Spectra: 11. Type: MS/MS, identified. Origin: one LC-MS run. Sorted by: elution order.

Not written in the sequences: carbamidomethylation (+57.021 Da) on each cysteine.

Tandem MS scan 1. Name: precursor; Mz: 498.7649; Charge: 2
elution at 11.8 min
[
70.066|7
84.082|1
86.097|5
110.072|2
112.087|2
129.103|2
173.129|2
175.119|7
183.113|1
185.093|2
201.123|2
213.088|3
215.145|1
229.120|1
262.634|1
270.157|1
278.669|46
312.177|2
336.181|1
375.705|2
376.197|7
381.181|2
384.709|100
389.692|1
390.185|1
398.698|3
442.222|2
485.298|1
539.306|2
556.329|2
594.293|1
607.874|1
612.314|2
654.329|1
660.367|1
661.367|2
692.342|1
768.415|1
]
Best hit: LDPDAGPRR
Posterior probability: 0.98
Error: +0.4 ppm; Share of listed intensity explained: 87%; Measured neutral mass: 995.515 Da
Assignments: 70.066 = immonium P; 86.097 = immonium L/I; 112.087 = immonium R-NH3; 175.119 = y(1); 185.093 = int(DP-CO); 201.123 = a(2); 213.088 = int(DP); 229.120 = b(2); 270.157 = y(5)-NH3(2+); 278.669 = y(5)(2+); 336.181 = y(6)(2+); 375.705 = y(7)-H2O(2+); 376.197 = y(7)-NH3(2+); 384.709 = y(7)(2+); 442.222 = y(8)(2+); 485.298 = y(4); 539.306 = y(5)-NH3; 556.329 = y(5); 654.329 = y(6)-NH3; 768.415 = y(7)

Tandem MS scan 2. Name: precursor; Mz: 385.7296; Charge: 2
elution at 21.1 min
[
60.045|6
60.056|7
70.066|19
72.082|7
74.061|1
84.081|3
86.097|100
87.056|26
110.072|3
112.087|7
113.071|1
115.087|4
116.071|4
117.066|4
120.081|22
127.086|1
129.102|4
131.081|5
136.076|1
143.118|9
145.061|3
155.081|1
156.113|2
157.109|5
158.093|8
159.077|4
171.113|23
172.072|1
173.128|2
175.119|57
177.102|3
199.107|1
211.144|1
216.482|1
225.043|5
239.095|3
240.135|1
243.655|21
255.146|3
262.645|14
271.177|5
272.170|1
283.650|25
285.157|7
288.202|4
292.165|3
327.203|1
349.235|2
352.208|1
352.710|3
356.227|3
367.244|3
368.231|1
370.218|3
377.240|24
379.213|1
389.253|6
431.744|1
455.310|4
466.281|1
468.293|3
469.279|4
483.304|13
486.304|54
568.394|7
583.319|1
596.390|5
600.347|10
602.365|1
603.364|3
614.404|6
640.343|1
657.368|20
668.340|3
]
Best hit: LGNPTLR
Posterior probability: 0.99
Error: +0.0 ppm; Share of listed intensity explained: 63%; Measured neutral mass: 769.445 Da
Assignments: 70.066 = immonium P; 74.061 = immonium T; 86.097 = immonium L/I; 87.056 = immonium N; 112.087 = immonium R-NH3; 143.118 = a(2); 157.109 = y(1)-H2O; 158.093 = y(1)-NH3; 171.113 = b(2); 172.072 = int(GN); 175.119 = y(1); 199.107 = int(PT); 243.655 = y(4)(2+); 271.177 = y(2)-NH3; 285.157 = b(3); 288.202 = y(2); 292.165 = y(5)-NH3(2+); 389.253 = y(3); 468.293 = y(4)-H2O; 469.279 = y(4)-NH3; 486.304 = y(4); 583.319 = y(5)-NH3; 600.347 = y(5); 640.343 = y(6)-NH3; 657.368 = y(6)

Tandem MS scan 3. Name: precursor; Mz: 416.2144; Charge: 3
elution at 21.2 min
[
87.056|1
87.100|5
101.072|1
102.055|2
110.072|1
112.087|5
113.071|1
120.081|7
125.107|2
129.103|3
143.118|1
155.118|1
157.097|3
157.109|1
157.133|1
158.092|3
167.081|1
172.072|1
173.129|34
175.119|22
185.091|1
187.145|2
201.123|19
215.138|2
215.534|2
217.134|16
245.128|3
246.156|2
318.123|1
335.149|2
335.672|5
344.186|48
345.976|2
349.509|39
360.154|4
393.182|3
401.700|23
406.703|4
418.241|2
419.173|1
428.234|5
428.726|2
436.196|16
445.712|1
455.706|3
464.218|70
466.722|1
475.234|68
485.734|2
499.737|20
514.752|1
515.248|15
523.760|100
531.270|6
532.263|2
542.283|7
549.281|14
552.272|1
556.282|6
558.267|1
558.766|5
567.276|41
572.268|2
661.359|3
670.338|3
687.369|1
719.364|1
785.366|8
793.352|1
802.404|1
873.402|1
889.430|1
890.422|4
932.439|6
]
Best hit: ISPFDNQNRR
Posterior probability: 0.99
Error: -0.0 ppm; Share of listed intensity explained: 71%; Measured neutral mass: 1245.621 Da
Assignments: 87.056 = immonium N; 101.072 = immonium Q; 112.087 = immonium R-NH3; 120.081 = immonium F; 157.097 = int(SP-CO); 157.109 = y(1)-H2O; 158.092 = y(1)-NH3; 167.081 = int(SP-H2O); 173.129 = a(2); 175.119 = y(1); 185.091 = int(SP); 201.123 = b(2); 217.134 = int(PF-CO); 245.128 = int(PF); 335.672 = y(5)-NH3(2+); 344.186 = y(5)(2+); 349.509 = y(8)(3+); 360.154 = int(PFD); 393.182 = y(6)-NH3(2+); 401.700 = y(6)(2+); 428.234 = y(3)-NH3; 466.722 = y(7)-NH3(2+); 475.234 = y(7)(2+); 514.752 = y(8)-H2O(2+); 515.248 = y(8)-NH3(2+); 523.760 = y(8)(2+); 558.267 = y(9)-H2O(2+); 558.766 = y(9)-NH3(2+); 567.276 = y(9)(2+); 670.338 = y(5)-NH3; 687.369 = y(5); 785.366 = y(6)-NH3; 932.439 = y(7)-NH3

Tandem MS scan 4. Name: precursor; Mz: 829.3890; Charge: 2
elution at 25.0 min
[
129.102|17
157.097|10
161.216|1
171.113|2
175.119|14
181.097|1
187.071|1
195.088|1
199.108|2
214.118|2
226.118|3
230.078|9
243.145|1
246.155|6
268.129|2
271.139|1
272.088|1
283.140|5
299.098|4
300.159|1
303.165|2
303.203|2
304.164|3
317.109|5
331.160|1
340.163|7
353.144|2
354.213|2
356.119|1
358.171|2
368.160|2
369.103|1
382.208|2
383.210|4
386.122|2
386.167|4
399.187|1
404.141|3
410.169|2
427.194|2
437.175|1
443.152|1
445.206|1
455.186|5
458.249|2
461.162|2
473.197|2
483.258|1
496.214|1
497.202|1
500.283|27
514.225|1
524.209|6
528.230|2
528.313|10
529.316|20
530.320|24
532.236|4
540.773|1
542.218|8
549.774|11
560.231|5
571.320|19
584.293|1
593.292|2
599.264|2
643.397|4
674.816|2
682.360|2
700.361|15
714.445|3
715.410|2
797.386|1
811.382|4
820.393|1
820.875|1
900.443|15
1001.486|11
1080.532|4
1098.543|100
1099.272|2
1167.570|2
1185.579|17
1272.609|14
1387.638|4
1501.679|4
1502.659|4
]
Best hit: GVGGDSSPTAEEAPVER
Posterior probability: 0.99
Error: +2.6 ppm; Share of listed intensity explained: 69%; Measured neutral mass: 1656.763 Da
Assignments: 129.102 = a(2); 157.097 = b(2); 171.113 = int(PT-CO); 175.119 = y(1); 181.097 = int(PT-H2O); 199.108 = int(PT); 214.118 = b(3); 230.078 = int(GGD); 243.145 = a(4); 271.139 = b(4); 304.164 = y(2); 317.109 = int(GGDS); 358.171 = a(5); 368.160 = b(5)-H2O; 386.167 = b(5); 399.187 = int(PTAE); 445.206 = a(6); 455.186 = b(6)-H2O; 473.197 = b(6); 483.258 = y(4)-NH3; 500.283 = y(4); 528.230 = int(PTAEE); 532.236 = a(7); 540.773 = y(10)-H2O(2+); 542.218 = b(7)-H2O; 549.774 = y(10)(2+); 560.231 = b(7); 571.320 = y(5); 593.292 = y(11)(2+); 599.264 = int(PTAEEA); 700.361 = y(6); 820.875 = precursor-NH3(2+); 900.443 = y(8); 1001.486 = y(9); 1080.532 = y(10)-H2O; 1098.543 = y(10); 1167.570 = y(11)-H2O; 1185.579 = y(11); 1272.609 = y(12); 1387.638 = y(13); 1501.679 = y(15)

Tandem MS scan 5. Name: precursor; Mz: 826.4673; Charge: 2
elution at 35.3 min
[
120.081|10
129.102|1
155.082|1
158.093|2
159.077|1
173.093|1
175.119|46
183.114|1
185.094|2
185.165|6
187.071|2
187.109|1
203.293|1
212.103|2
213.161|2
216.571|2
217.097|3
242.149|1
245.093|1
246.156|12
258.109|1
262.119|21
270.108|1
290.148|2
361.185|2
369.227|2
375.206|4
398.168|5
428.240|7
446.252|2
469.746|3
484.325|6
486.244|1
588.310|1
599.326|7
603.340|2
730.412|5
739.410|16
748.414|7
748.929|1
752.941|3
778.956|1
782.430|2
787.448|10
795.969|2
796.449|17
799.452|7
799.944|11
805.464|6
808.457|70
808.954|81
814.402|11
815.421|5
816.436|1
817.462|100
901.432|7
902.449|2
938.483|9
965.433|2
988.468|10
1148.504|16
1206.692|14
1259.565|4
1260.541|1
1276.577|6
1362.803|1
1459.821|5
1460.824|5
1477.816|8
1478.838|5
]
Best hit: EQLAALRPVLDRDR
Posterior probability: 0.85
Error: +2.1 ppm; Share of listed intensity explained: 35%; Measured neutral mass: 1650.920 Da
Assignments: 158.093 = y(1)-NH3; 175.119 = y(1); 258.109 = b(2); 290.148 = y(2); 428.240 = y(3)-H2O; 446.252 = y(3); 730.412 = b(13)-H2O(2+); 739.410 = b(13)(2+); 752.941 = y(13)-H2O(2+); 817.462 = precursor-H2O(2+); 1206.692 = b(11); 1362.803 = b(12); 1459.821 = b(13)-H2O; 1460.824 = b(13)-H2O+i; 1477.816 = b(13)
Another precursor seems to contribute: FNIQCSSPEQVDAR/2 at m/z 825.88, with 246.156 = y(2); 262.119 = b(2); 361.185 = y(3); 375.206 = b(3); 588.310 = y(5); 988.468 = y(9); 1148.504 = y(10)

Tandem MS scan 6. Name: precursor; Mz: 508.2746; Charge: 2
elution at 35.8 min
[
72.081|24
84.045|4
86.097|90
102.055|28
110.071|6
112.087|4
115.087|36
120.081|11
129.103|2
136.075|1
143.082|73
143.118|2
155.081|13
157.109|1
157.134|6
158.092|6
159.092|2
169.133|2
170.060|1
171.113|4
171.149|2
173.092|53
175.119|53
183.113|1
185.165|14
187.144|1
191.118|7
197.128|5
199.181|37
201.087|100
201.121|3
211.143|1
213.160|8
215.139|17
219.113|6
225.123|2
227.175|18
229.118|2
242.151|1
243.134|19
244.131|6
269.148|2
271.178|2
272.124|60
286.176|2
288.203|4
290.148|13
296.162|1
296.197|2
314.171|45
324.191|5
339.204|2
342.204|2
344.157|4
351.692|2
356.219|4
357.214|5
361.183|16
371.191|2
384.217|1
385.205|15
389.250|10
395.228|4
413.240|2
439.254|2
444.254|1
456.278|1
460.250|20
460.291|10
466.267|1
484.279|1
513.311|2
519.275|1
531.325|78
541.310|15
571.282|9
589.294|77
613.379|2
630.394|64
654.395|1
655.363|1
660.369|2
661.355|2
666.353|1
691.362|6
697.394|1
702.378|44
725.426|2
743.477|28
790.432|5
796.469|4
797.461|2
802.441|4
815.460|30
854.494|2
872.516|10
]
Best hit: AELIEVADR
Posterior probability: 0.99
Error: +0.1 ppm; Share of listed intensity explained: 57%; Measured neutral mass: 1014.535 Da
Assignments: 72.081 = immonium V; 84.045 = immonium E-H2O; 86.097 = immonium L/I; 102.055 = immonium E; 112.087 = immonium R-NH3; 143.118 = int(VA-CO); 157.109 = y(1)-H2O; 158.092 = y(1)-NH3; 171.113 = int(VA); 173.092 = a(2); 175.119 = y(1); 199.181 = int(LI-CO); 201.087 = b(2); 201.121 = int(EV-CO); 215.139 = int(EL-CO); 225.123 = int(EL-H2O); 227.175 = int(LI); 229.118 = int(EV); 243.134 = int(EL); 286.176 = a(3); 290.148 = y(2); 296.162 = b(3)-H2O; 314.171 = b(3); 324.191 = int(IEV-H2O); 342.204 = int(IEV); 344.157 = y(3)-NH3; 351.692 = y(6)(2+); 356.219 = int(ELI); 361.183 = y(3); 413.240 = int(IEVA); 460.250 = y(4); 571.282 = y(5)-H2O; 589.294 = y(5); 655.363 = b(6); 702.378 = y(6); 815.460 = y(7)
Another precursor seems to contribute: AAELVAATIR/2 at m/z 507.80, with 143.082 = b(2); 272.124 = b(3); 288.203 = y(2); 385.205 = b(4); 389.250 = y(3); 484.279 = b(5); 531.325 = y(5); 630.394 = y(6); 743.477 = y(7); 872.516 = y(8)

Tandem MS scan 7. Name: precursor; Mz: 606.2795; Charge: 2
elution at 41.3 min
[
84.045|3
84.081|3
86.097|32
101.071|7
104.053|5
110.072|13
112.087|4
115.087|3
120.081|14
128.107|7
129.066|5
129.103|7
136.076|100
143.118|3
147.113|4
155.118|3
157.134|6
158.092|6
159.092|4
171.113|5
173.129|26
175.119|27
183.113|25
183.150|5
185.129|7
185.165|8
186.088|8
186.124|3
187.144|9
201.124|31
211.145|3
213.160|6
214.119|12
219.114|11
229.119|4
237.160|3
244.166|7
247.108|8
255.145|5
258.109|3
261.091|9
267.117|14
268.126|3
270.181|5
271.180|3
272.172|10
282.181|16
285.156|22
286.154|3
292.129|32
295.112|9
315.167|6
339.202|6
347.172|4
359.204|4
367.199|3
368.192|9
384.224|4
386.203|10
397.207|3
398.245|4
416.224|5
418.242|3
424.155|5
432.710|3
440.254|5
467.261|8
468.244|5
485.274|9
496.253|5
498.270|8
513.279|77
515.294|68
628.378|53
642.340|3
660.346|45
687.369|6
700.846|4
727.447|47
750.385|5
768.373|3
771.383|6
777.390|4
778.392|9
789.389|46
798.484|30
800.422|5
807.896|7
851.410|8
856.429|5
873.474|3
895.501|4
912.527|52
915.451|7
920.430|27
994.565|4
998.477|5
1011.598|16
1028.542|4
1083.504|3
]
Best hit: GAYMEFPGSPR
Posterior probability: 0.99
Error: +0.3 ppm; Share of listed intensity explained: 36%; Measured neutral mass: 1210.544 Da
Assignments: 84.045 = immonium E-H2O; 101.071 = a(2); 104.053 = immonium M; 112.087 = immonium R-NH3; 120.081 = immonium F; 129.066 = b(2); 136.076 = immonium Y; 158.092 = y(1)-NH3; 175.119 = y(1); 255.145 = y(2)-NH3; 272.172 = y(2); 292.129 = b(3); 359.204 = y(3); 416.224 = y(4); 424.155 = int(YME); 496.253 = y(5)-NH3; 513.279 = y(5); 642.340 = y(6)-H2O; 660.346 = y(6); 771.383 = y(7)-H2O; 789.389 = y(7); 920.430 = y(8)
Another precursor seems to contribute: VTVNAVLPGSVR/2 at m/z 606.36, with 201.124 = b(2); 418.242 = y(4); 485.274 = b(5); 515.294 = y(5); 628.378 = y(6); 727.447 = y(7); 798.484 = y(8); 912.527 = y(9); 1011.598 = y(10)

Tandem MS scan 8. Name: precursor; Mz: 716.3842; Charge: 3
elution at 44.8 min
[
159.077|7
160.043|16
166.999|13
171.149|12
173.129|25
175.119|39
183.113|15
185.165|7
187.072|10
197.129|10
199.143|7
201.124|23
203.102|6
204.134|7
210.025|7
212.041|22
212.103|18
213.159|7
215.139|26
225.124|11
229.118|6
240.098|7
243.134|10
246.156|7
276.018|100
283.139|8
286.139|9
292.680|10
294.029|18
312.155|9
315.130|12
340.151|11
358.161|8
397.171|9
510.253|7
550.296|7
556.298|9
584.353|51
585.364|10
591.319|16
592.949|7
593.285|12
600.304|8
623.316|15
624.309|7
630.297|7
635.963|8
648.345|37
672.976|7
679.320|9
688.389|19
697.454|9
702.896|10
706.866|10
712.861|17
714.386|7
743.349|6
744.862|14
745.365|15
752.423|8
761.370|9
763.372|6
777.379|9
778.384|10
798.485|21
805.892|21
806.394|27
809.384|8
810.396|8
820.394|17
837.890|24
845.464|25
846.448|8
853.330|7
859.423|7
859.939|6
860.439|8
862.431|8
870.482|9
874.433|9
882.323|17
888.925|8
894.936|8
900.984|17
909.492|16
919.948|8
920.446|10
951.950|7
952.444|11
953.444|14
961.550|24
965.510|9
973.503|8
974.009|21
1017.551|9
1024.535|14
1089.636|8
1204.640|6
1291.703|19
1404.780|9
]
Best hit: VTEQGEVISDKYTLPQLAR
Posterior probability: 0.99
Error: +1.8 ppm; Share of listed intensity explained: 30%; Measured neutral mass: 2146.131 Da
Assignments: 173.129 = a(2); 175.119 = y(1); 183.113 = b(2)-H2O; 201.124 = b(2); 246.156 = y(2); 286.139 = int(GEV); 292.680 = y(5)(2+); 312.155 = b(3)-H2O; 315.130 = int(EQG); 584.353 = y(5); 702.896 = y(12)(2+); 743.349 = b(7); 752.423 = y(13)(2+); 798.485 = y(7); 845.464 = y(15)(2+); 900.984 = y(16)-NH3(2+); 909.492 = y(16)(2+); 961.550 = y(8); 965.510 = y(17)-NH3(2+); 974.009 = y(17)(2+); 1024.535 = y(18)(2+); 1089.636 = y(9); 1291.703 = y(11); 1404.780 = y(12)

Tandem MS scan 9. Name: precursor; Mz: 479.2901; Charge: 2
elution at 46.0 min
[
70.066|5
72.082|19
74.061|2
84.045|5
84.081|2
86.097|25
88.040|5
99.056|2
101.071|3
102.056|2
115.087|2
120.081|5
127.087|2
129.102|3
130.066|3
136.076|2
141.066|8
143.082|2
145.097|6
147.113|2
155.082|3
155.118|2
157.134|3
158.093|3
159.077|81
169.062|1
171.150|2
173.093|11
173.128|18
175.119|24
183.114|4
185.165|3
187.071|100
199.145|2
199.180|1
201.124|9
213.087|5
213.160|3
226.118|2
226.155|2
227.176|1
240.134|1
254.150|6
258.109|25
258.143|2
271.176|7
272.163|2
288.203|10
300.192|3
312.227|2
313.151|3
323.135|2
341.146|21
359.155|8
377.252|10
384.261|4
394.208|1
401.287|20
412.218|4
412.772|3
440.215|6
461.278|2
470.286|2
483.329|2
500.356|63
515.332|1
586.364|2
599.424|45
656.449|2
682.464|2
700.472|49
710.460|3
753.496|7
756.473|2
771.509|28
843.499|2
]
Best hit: DAATVVLLR
Posterior probability: 0.99
Error: +0.2 ppm; Share of listed intensity explained: 88%; Measured neutral mass: 956.566 Da
Assignments: 72.082 = immonium V; 74.061 = immonium T; 86.097 = immonium L/I; 88.040 = a(1); 115.087 = int(AA-CO); 143.082 = int(AA); 145.097 = int(AT-CO); 155.082 = int(AT-H2O); 158.093 = y(1)-NH3; 159.077 = a(2); 169.062 = b(2)-H2O; 171.150 = int(VV-CO); 173.093 = int(AT); 173.128 = int(TV-CO); 175.119 = y(1); 183.114 = int(TV-H2O); 185.165 = int(VL-CO); 187.071 = b(2); 199.145 = int(VV); 199.180 = int(LL-CO); 201.124 = int(TV); 213.160 = int(VL); 227.176 = int(LL); 258.109 = b(3); 271.176 = y(2)-NH3; 288.203 = y(2); 300.192 = int(TVV); 312.227 = int(VVL); 341.146 = b(4)-H2O; 359.155 = b(4); 377.252 = y(7)-H2O(2+); 384.261 = y(3)-NH3; 401.287 = y(3); 412.772 = y(8)-H2O(2+); 440.215 = b(5)-H2O; 470.286 = precursor-H2O(2+); 483.329 = y(4)-NH3; 500.356 = y(4); 599.424 = y(5); 682.464 = y(6)-H2O; 700.472 = y(6); 753.496 = y(7)-H2O; 771.509 = y(7)

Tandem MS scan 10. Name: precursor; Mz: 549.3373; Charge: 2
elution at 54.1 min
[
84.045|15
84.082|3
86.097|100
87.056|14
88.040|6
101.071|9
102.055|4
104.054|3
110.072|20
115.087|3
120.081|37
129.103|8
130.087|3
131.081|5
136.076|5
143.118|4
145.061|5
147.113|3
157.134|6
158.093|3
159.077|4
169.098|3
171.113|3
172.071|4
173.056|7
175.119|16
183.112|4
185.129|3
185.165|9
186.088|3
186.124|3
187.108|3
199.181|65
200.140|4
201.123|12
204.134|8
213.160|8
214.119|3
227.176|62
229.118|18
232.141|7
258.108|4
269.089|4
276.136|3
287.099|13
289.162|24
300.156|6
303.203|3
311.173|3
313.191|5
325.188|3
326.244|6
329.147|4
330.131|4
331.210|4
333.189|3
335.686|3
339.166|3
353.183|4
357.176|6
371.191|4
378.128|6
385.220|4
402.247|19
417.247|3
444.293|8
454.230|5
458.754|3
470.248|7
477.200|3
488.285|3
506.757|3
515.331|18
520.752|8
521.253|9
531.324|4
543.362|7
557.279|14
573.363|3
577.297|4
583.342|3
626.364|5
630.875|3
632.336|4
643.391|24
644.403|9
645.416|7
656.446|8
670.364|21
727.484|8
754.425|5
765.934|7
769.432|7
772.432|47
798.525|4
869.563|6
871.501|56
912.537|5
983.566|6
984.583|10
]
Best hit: LDAAALVLVGR
Posterior probability: 0.99
Error: -0.4 ppm; Share of listed intensity explained: 25%; Measured neutral mass: 1096.660 Da
Assignments: 86.097 = immonium L/I; 88.040 = immonium D; 158.093 = y(1)-NH3; 175.119 = y(1); 201.123 = a(2); 214.119 = int(AAA); 229.118 = b(2); 232.141 = y(2); 258.108 = int(DAA); 300.156 = b(3); 329.147 = int(DAAA); 331.210 = y(3); 353.183 = b(4)-H2O; 371.191 = b(4); 444.293 = y(4); 543.362 = y(5); 656.446 = y(6); 727.484 = y(7); 798.525 = y(8); 869.563 = y(9); 984.583 = y(10)
Another precursor seems to contribute: LLVEQLIGGR/2 at m/z 549.34, with 227.176 = b(2); 289.162 = y(3); 326.244 = b(3); 402.247 = y(4); 515.331 = y(5); 583.342 = b(5); 643.391 = y(6); 772.432 = y(7); 871.501 = y(8)

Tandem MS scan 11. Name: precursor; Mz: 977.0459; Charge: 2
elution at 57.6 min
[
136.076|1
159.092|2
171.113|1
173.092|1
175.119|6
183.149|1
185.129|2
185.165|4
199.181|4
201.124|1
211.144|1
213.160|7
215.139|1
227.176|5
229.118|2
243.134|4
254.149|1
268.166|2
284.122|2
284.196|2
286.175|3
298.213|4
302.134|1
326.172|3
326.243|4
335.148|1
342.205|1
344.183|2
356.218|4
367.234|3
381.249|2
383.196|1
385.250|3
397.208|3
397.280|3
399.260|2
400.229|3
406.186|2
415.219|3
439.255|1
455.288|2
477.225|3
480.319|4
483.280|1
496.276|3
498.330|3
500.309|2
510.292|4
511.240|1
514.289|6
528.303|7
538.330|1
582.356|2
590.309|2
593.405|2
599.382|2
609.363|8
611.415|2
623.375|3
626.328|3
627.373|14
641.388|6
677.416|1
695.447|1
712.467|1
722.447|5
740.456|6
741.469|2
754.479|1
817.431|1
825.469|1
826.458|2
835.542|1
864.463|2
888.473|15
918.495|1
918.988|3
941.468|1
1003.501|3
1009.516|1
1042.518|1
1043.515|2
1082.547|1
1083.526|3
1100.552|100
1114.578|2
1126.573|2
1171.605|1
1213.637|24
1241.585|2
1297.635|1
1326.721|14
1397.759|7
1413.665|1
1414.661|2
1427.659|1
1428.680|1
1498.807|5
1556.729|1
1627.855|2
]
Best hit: VILETALLPDANIIAACR
Posterior probability: 0.99
Error: +0.4 ppm; Share of listed intensity explained: 72%; Measured neutral mass: 1952.077 Da
Assignments: 173.092 = int(TA); 175.119 = y(1); 183.149 = int(LP-CO); 185.129 = int(AL); 185.165 = a(2); 199.181 = int(IL-CO); 211.144 = int(LP); 213.160 = b(2); 215.139 = int(LE-CO); 227.176 = int(IL); 243.134 = int(LE); 268.166 = int(TAL-H2O); 284.122 = int(PDA); 286.175 = int(TAL); 298.213 = int(ALL); 302.134 = int(ETA); 326.172 = int(LPD); 326.243 = b(3); 335.148 = y(2); 344.183 = int(LET); 356.218 = int(ILE); 397.208 = int(LPDA); 399.260 = int(TALL); 406.186 = y(3); 415.219 = int(LETA); 439.255 = int(LLPD); 455.288 = b(4); 477.225 = y(4); 590.309 = y(5); 609.363 = b(6)-H2O; 627.373 = b(6); 722.447 = b(7)-H2O; 740.456 = b(7); 817.431 = y(7); 888.473 = y(8); 1003.501 = y(9); 1082.547 = y(10)-H2O; 1083.526 = y(10)-NH3; 1100.552 = y(10); 1213.637 = y(11); 1326.721 = y(12); 1397.759 = y(13); 1498.807 = y(14); 1627.855 = y(15)

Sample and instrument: The sample analysed here came from Frankia alni ACN14a. Proteins briefly run into SDS-PAGE, excised as a single band, trypsin-digested; peptides analysed by nanoLC-MS/MS on a Q Exactive HF. The sample: strain: ACN14a. The protease used was trypsin.